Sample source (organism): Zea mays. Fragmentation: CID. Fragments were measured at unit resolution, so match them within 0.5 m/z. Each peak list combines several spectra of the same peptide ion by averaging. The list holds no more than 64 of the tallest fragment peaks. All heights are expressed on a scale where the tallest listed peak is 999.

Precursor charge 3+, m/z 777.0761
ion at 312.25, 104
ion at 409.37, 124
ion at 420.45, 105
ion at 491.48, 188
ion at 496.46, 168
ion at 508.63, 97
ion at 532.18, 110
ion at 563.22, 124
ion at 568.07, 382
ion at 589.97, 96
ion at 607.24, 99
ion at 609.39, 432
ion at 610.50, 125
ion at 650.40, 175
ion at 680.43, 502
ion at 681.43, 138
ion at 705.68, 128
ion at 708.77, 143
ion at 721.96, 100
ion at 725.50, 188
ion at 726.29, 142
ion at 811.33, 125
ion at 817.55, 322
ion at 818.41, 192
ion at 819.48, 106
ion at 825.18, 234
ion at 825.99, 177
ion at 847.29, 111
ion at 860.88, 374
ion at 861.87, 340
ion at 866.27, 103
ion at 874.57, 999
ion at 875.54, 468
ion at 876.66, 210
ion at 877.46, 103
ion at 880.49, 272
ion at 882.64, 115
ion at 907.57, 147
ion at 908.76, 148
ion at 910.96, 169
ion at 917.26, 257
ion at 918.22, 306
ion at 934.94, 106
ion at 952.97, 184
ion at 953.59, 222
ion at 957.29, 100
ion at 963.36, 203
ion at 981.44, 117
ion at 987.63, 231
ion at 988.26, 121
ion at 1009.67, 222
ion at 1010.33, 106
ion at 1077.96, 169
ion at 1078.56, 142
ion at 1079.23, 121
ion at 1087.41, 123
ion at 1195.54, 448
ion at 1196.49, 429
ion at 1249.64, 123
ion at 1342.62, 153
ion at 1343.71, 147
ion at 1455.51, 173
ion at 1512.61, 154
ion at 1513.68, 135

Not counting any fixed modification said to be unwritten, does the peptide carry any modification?
Yes, as follows: a TMT 6/10/11-plex tag on the N-terminus.

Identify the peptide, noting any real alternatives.
(+229.16)-YGLSDDTVDFIGHALALHR
Probability: 0.99
Other contenders: n/a

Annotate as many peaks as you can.
* 312.25 = y2
* 496.46 = y4
* 609.39 = y5
* 680.43 = y6
* 817.55 = y7
* 409.37 = y7^2
* 874.57 = y8
* 987.63 = y9
* 568.07 = y10^2
* 1249.64 = y11
* 725.50 = y13^2
* 650.40 = b4
* 880.49 = b6
* 981.44 = b7
* 1195.54 = b9
* 1342.62 = b10
* 860.88 = b14^2
* 952.97 = b16^2
* 1009.67 = b17^2
* 1077.96 = b18^2
* 610.50 = y5+i
* 681.43 = y6+i
* 818.41 = y7+i
* 875.54 = y8+i
* 1343.71 = b10+i

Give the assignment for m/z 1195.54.
m/z 1195.54, ion b9, the first 9 residues (YGLSDDTVD), charge 1+.

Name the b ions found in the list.
b4, b6, b7, b9, b10, b14, b16, b17 and b18.

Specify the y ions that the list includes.
y2, y4, y5, y6, y7, y8, y9, y10, y11 and y13.